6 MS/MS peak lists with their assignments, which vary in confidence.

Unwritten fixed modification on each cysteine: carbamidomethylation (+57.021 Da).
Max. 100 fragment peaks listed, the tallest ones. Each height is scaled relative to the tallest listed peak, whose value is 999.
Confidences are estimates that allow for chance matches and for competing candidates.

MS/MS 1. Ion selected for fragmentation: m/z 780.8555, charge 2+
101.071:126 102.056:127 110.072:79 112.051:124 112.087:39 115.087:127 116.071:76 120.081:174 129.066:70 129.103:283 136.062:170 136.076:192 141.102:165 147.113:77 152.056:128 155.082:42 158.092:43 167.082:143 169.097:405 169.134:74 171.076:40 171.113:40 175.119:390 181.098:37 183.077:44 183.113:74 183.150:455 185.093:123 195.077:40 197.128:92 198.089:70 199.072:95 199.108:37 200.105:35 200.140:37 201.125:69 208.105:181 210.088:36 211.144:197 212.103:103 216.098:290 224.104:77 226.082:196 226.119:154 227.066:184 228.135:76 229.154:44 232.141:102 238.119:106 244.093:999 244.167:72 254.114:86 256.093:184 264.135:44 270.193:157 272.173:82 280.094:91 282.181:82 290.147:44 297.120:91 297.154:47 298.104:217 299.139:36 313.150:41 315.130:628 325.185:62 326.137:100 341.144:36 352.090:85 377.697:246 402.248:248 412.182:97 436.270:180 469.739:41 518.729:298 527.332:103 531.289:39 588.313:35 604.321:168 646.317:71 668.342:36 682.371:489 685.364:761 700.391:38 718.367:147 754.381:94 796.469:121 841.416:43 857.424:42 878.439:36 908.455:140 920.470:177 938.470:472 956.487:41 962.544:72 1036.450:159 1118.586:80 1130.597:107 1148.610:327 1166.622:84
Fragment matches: 175.119 [y1], 232.141 [y2], 402.248 [y4], 531.289 [y5], 588.313 [y6], 685.364 [y7], 1036.450 [y10], 518.729 [y10 2+], 244.093 [b2], 315.130 [b3], 412.182 [b4], 158.092 [y1-NH3], 668.342 [y7-NH3], 754.381 [y8-H3PO4], 377.697 [y8-H3PO4 2+], 841.416 [y9-H3PO4], 938.470 [y10-H3PO4], 469.739 [y10-H3PO4 2+], 1148.610 [y12-H3PO4], 226.082 [b2-H2O], 227.066 [b2-NH3], 297.120 [b3-H2O], 298.104 [b3-NH3], 216.098 [a2], 141.102 [int AP-CO], 155.082 [int PG], 167.082 [int PS-H2O], 169.097 [int AP], 171.113 [int GL], 183.150 [int PL-CO], 185.093 [int PS], 211.144 [int PL], 228.135 [int GLG], 282.181 [int APL], 341.144 [int PGEG], 352.090 [int PSS(ph)], 102.056 [immonium E], 112.087 [immonium R-NH3]
Peptide candidates:
1. NEAPLPSS(ph)PGEGLGR | highly likely
Calculated monoisotopic mass: 1559.6981 Da
Error: -1.1 ppm
Share of listed intensity explained: 56%

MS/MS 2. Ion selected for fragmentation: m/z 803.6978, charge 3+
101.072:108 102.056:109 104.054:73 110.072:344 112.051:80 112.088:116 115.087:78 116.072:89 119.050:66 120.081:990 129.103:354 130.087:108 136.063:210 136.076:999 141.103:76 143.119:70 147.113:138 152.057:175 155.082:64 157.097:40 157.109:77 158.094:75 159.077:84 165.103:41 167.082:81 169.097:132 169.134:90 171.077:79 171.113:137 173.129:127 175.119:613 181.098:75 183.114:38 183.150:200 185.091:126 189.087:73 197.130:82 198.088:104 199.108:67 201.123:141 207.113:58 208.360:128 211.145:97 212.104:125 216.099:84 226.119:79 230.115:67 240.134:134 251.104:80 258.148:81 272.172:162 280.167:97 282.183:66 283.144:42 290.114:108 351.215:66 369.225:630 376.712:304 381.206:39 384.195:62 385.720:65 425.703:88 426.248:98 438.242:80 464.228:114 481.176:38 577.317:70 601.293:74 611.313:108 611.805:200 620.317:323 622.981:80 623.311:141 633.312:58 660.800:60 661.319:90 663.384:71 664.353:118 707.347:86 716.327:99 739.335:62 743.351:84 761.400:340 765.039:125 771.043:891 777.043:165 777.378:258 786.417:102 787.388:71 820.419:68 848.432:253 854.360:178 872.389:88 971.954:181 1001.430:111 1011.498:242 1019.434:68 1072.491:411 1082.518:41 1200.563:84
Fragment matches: 175.119 [y1], 272.172 [y2], 369.225 [y3], 425.703 [y7 2+], 201.123 [b2], 601.293 [b5], 716.327 [b6], 1072.491 [b10], 1200.563 [b11], 157.109 [y1-H2O], 158.094 [y1-NH3], 351.215 [y3-H2O], 438.242 [y4-H3PO4], 376.712 [y7-H3PO4 2+], 620.317 [y11-H3PO4 2+], 660.800 [y11-NH3 2+], 183.114 [b2-H2O], 971.954 [b18-H3PO4 2+], 173.129 [a2], 771.043 [parent-H3PO4 3+], 101.072 [immonium Q], 102.056 [immonium E], 112.088 [immonium R-NH3], 120.081 [immonium F]
Peptide candidates:
1. ISEDRDGLADQPFDASRS(ph)PPR | highly likely
Calculated monoisotopic mass: 2408.0758 Da
Error: -1.7 ppm
Share of listed intensity explained: 39%

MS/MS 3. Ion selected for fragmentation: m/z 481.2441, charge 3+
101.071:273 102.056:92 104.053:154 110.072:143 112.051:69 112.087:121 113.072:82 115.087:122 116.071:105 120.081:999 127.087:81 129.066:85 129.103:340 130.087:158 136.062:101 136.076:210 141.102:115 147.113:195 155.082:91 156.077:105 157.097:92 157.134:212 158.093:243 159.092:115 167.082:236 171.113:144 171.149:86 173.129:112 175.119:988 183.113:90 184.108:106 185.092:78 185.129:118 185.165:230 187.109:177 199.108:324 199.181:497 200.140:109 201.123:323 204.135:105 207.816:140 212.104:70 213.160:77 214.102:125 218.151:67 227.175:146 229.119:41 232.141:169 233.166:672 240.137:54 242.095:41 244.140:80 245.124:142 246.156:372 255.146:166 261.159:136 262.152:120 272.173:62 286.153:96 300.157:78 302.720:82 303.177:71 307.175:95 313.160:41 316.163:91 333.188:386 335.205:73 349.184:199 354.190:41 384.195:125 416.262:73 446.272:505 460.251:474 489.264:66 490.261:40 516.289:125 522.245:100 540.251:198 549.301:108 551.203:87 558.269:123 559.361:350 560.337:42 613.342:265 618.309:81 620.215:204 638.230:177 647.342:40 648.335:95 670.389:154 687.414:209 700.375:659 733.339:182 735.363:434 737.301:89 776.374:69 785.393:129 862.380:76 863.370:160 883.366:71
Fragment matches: 175.119 [y1], 262.152 [y2], 333.188 [y3], 446.272 [y4], 559.361 [y5], 687.414 [y6], 244.140 [b2], 883.366 [b8], 158.093 [y1-NH3], 245.124 [y2-NH3], 316.163 [y3-NH3], 670.389 [y6-NH3], 335.205 [y6-H2O 2+], 313.160 [b3-H3PO4], 384.195 [b4-H3PO4], 551.203 [b5-H2O], 638.230 [b6-H2O], 737.301 [b7-H2O], 785.393 [b8-H3PO4], 101.071 [immonium Q], 112.087 [immonium R-NH3]
Peptide candidates:
1. RSS(ph)ASSVQILASR | more likely than not
2. RS(ph)SASSVQILASR | less likely
3. RSSAS(ph)SVQILASR | less likely

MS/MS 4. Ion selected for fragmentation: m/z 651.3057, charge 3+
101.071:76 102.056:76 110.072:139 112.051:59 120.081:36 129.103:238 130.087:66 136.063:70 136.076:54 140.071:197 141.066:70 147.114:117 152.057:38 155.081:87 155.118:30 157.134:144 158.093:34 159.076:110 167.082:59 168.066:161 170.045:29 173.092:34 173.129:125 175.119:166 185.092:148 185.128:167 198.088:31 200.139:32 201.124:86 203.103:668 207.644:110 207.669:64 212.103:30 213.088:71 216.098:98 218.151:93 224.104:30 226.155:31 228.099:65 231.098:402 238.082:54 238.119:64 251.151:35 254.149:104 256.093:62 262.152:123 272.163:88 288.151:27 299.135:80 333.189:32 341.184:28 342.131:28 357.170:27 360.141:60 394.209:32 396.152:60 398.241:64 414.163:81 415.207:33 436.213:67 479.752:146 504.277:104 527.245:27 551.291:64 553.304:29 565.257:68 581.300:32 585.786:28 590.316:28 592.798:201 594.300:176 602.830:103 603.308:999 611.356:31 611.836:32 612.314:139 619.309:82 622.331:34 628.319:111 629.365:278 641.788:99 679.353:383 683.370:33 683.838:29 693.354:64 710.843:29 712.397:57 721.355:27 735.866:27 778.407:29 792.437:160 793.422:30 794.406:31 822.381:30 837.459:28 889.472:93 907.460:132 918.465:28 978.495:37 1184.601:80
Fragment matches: 147.114 [y1], 218.151 [y2], 629.365 [y7], 710.843 [y14 2+], 231.098 [b2], 360.141 [b3], 129.103 [y1-H2O], 130.087 [y1-NH3], 200.139 [y2-H2O], 201.124 [y2-NH3], 611.356 [y7-H2O], 712.397 [y8-H3PO4], 213.088 [b2-H2O], 342.131 [b3-H2O], 203.103 [a2], 212.103 [int PGG], 254.149 [int SLA-H2O], 272.163 [int SLA], 299.135 [int PGGS], 396.152 [int LTT(ph)], 102.056 [immonium E], 110.072 [immonium H]
Peptide candidates:
1. TEETATSAHLTT(ph)PGGSLAK | more likely than not
2. TEETATSAHLT(ph)TPGGSLAK | less likely

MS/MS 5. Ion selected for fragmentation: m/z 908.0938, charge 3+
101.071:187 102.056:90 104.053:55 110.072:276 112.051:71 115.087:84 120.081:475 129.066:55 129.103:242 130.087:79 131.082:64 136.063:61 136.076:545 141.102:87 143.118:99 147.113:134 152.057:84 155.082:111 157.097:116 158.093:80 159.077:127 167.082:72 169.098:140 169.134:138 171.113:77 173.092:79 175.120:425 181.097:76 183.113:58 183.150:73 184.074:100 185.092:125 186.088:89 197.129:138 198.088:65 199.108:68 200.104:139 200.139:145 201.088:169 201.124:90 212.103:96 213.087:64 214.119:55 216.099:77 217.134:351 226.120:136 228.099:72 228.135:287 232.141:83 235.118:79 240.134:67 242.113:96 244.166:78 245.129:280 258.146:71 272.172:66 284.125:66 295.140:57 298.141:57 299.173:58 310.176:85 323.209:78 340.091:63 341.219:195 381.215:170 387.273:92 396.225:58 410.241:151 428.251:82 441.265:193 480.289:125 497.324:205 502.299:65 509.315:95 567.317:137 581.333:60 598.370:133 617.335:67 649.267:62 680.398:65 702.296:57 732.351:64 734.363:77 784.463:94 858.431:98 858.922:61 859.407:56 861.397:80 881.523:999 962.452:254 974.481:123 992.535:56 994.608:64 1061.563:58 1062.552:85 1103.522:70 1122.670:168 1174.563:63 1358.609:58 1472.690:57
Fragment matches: 175.120 [y1], 497.324 [y4], 598.370 [y5], 784.463 [y7], 881.523 [y8], 441.265 [y8 2+], 994.608 [y9], 1122.670 [y11], 201.088 [b2], 158.093 [y1-NH3], 702.296 [b13-H3PO4 2+], 173.092 [a2], 340.091 [a3], 228.135 [int VGA], 323.209 [int PPK], 341.219 [int VGAL], 102.056 [immonium E], 136.076 [immonium Y]
Peptide candidates:
1. AES(ph)PSDRSPDSEYVGALPSVTPPKR | about even
2. AESPSDRS(ph)PDSEYVGALPSVTPPKR | less likely
3. AESPS(ph)DRSPDSEYVGALPSVTPPKR | less likely
4. AESPSDRSPDS(ph)EYVGALPSVTPPKR | less likely

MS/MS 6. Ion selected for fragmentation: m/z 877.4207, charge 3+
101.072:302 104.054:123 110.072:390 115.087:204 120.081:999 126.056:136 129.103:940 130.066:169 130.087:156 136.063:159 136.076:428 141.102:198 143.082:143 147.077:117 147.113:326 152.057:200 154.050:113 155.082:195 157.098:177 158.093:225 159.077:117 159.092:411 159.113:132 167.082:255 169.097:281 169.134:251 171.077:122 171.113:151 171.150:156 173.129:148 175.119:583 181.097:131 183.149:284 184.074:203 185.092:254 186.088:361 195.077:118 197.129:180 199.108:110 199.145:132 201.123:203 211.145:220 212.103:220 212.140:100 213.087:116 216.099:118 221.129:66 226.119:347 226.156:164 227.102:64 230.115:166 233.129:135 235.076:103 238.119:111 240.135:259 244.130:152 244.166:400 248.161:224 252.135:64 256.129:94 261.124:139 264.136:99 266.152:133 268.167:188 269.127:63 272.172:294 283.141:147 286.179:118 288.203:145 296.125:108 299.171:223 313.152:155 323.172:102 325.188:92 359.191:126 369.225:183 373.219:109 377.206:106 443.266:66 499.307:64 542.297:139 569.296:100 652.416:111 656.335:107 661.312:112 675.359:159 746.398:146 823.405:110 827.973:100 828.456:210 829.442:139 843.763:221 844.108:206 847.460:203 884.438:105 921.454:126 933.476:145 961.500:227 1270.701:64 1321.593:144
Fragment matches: 147.113 [y1], 248.161 [y2], 377.206 [y3], 675.359 [y6], 746.398 [y7], 847.460 [y8], 961.500 [y9], 129.103 [y1-H2O], 130.087 [y1-NH3], 359.191 [y3-H2O], 829.442 [y8-H2O], 221.129 [a2], 101.072 [immonium Q], 120.081 [immonium F], 159.092 [immonium W]
Peptide candidates:
1. FTDKPNGLTVTQT(ph)WNTANALETK | less likely
2. FTDKPNGLT(ph)VTQTWNTANALETK | less likely
3. FTDKPNGLTVT(ph)QTWNTANALETK | less likely
4. FT(ph)DKPNGLTVTQTWNTANALETK | less likely

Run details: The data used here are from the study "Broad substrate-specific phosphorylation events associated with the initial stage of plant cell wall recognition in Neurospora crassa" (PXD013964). Material from Neurospora crassa was analysed. The protease here was trypsin. Instrument: Q Exactive.